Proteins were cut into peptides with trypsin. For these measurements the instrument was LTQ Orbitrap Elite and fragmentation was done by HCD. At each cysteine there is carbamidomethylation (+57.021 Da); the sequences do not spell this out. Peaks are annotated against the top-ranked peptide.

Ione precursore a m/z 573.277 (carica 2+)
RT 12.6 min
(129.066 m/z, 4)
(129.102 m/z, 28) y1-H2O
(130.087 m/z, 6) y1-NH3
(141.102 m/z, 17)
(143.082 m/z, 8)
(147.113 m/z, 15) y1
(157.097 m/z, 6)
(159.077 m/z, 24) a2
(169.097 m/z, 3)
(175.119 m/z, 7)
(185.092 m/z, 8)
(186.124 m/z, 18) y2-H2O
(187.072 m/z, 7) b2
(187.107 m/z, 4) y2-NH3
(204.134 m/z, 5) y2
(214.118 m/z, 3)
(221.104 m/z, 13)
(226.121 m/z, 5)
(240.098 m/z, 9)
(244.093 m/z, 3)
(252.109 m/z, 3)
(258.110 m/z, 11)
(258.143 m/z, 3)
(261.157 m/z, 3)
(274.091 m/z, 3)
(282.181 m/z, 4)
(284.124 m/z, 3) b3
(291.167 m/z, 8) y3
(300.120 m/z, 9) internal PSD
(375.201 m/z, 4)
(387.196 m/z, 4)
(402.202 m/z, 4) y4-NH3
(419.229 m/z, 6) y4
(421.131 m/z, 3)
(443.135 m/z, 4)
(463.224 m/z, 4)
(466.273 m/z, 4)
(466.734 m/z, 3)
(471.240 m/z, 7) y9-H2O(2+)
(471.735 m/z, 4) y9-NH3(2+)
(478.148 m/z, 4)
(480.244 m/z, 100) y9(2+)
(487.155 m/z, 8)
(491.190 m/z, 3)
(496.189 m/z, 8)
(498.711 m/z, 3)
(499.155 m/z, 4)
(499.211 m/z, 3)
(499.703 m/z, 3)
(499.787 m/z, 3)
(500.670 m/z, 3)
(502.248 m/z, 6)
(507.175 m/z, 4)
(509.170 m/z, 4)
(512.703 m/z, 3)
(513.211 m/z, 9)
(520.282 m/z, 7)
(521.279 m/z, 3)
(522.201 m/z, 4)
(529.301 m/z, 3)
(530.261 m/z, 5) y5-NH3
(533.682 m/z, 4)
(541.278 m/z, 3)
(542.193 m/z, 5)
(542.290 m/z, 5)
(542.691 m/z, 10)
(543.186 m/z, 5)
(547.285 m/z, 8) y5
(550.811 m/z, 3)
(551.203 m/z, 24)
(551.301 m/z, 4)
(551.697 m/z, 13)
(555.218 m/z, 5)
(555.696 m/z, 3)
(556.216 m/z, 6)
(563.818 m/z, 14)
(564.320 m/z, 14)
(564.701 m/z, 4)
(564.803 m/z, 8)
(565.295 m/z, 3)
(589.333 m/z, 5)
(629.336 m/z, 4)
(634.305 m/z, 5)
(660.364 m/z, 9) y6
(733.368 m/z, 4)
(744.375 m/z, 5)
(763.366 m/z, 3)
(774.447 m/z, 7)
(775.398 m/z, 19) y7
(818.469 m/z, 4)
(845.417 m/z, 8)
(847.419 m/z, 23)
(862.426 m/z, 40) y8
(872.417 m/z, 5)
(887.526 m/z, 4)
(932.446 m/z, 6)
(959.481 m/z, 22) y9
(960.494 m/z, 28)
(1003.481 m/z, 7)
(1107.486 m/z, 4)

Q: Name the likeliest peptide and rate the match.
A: DAPSDLQQSGK, very high, 99%

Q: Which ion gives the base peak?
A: m/z 480.244: y9(2+), the last 9 residues (PSDLQQSGK), charge 2+.

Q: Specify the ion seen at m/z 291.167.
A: Identity of m/z 291.167: y3 - the last 3 residues (SGK), charge 1+.

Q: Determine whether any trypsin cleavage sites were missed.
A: Count: 0.